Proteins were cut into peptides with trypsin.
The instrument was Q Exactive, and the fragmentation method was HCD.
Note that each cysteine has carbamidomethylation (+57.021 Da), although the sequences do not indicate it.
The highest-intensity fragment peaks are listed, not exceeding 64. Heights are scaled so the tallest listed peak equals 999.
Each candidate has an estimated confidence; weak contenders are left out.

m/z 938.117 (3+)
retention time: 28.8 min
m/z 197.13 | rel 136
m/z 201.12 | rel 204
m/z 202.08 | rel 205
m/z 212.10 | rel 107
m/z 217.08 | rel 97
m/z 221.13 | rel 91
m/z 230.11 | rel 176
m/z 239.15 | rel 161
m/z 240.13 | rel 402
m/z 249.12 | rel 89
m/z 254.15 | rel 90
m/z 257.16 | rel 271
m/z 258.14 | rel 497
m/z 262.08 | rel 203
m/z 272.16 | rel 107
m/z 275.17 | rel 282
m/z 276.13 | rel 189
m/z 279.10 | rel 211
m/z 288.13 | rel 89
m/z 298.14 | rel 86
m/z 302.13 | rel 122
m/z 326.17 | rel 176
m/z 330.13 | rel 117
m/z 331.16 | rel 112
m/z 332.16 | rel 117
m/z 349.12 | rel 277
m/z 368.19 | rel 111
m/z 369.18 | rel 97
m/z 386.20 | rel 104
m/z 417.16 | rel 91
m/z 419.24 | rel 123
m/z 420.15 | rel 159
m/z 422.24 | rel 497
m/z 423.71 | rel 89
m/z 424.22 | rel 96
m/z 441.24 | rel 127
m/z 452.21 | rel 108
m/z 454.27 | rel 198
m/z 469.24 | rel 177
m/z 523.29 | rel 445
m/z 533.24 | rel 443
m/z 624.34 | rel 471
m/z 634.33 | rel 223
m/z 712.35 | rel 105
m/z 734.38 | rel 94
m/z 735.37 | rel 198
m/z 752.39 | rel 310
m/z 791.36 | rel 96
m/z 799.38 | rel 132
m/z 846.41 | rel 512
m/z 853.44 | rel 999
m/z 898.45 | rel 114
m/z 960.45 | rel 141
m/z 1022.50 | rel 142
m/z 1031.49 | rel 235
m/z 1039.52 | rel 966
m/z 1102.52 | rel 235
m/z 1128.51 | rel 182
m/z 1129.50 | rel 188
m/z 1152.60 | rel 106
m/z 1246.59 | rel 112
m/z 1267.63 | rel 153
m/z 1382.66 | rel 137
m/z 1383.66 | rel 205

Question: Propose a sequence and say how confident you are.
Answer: ALSNM[Oxidation]PVEKEESVDDIWTQTTFQK
Posterior probability: 99%

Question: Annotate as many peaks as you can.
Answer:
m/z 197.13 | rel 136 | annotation internal PV
m/z 201.12 | rel 204 | annotation internal LS
m/z 202.08 | rel 205 | annotation internal SN
m/z 212.10 | rel 107 | annotation internal TQ-H2O
m/z 217.08 | rel 97 | annotation internal ES
m/z 221.13 | rel 91 | annotation internal TF-CO
m/z 230.11 | rel 176 | annotation internal TQ
m/z 239.15 | rel 161 | annotation n/a
m/z 240.13 | rel 402 | annotation n/a
m/z 249.12 | rel 89 | annotation internal TF
m/z 254.15 | rel 90 | annotation b3-H2O
m/z 257.16 | rel 271 | annotation y2-H2O
m/z 258.14 | rel 497 | annotation y2-NH3
m/z 262.08 | rel 203 | annotation internal NM[Oxidation]
m/z 272.16 | rel 107 | annotation b3
m/z 275.17 | rel 282 | annotation y2
m/z 276.13 | rel 189 | annotation internal FQ
m/z 279.10 | rel 211 | annotation n/a
m/z 288.13 | rel 89 | annotation internal WT
m/z 298.14 | rel 86 | annotation n/a
m/z 302.13 | rel 122 | annotation internal SVD
m/z 326.17 | rel 176 | annotation internal PVE
m/z 330.13 | rel 117 | annotation internal VDD
m/z 331.16 | rel 112 | annotation internal TQT
m/z 332.16 | rel 117 | annotation n/a
m/z 349.12 | rel 277 | annotation internal SNM[Oxidation]
m/z 368.19 | rel 111 | annotation b4-H2O
m/z 369.18 | rel 97 | annotation b4-NH3
m/z 386.20 | rel 104 | annotation b4
m/z 417.16 | rel 91 | annotation internal SVDD
m/z 419.24 | rel 123 | annotation n/a
m/z 420.15 | rel 159 | annotation n/a
m/z 422.24 | rel 497 | annotation y3
m/z 423.71 | rel 89 | annotation n/a
m/z 424.22 | rel 96 | annotation n/a
m/z 441.24 | rel 127 | annotation n/a
m/z 452.21 | rel 108 | annotation n/a
m/z 454.27 | rel 198 | annotation internal PVEK
m/z 469.24 | rel 177 | annotation b5-CH4SO
m/z 523.29 | rel 445 | annotation y4
m/z 533.24 | rel 443 | annotation b5
m/z 624.34 | rel 471 | annotation y5
m/z 634.33 | rel 223 | annotation n/a
m/z 712.35 | rel 105 | annotation internal PVEKEE
m/z 734.38 | rel 94 | annotation y6-H2O
m/z 735.37 | rel 198 | annotation y6-NH3
m/z 752.39 | rel 310 | annotation y6
m/z 791.36 | rel 96 | annotation n/a
m/z 799.38 | rel 132 | annotation n/a
m/z 846.41 | rel 512 | annotation n/a
m/z 853.44 | rel 999 | annotation y7
m/z 898.45 | rel 114 | annotation n/a
m/z 960.45 | rel 141 | annotation n/a
m/z 1022.50 | rel 142 | annotation y8-NH3
m/z 1031.49 | rel 235 | annotation n/a
m/z 1039.52 | rel 966 | annotation y8
m/z 1102.52 | rel 235 | annotation n/a
m/z 1128.51 | rel 182 | annotation n/a
m/z 1129.50 | rel 188 | annotation n/a
m/z 1152.60 | rel 106 | annotation y9
m/z 1246.59 | rel 112 | annotation n/a
m/z 1267.63 | rel 153 | annotation y10
m/z 1382.66 | rel 137 | annotation y11
m/z 1383.66 | rel 205 | annotation y11 isotope

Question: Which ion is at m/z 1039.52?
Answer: At m/z 1039.52 the ion is y8, which denotes the last 8 residues (WTQTTFQK), charge 1+.

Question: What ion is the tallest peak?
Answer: The peak at m/z 853.44 is assigned to y7, which represents the last 7 residues (TQTTFQK), charge 1+.